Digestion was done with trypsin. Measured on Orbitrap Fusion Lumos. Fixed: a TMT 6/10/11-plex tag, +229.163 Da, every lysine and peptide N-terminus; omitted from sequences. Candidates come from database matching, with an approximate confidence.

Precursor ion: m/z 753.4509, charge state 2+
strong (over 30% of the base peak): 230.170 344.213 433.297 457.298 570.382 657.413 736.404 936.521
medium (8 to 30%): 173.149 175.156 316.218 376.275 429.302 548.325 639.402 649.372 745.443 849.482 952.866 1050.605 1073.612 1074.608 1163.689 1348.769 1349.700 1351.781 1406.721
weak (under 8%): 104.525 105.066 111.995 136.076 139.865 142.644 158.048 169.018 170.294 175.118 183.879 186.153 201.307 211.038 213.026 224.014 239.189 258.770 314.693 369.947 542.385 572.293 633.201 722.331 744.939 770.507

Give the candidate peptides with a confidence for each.
1. NLISISTDGK | 99%

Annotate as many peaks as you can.
230.17 (tag ion); 316.22 (a1+); 344.21 (b1+); 376.28 (y1+); 429.30 (a2+); 433.30 (y2+); 457.30 (b2+); 542.39 (a3+); 548.33 (y3+); 570.38 (b3+); 639.40 (b4-H2O+); 649.37 (y4+); 657.41 (b4+); 736.40 (y5+); 744.94 (precursor-NH3++); 849.48 (y6+); 936.52 (y7+); 1073.61 (b8+)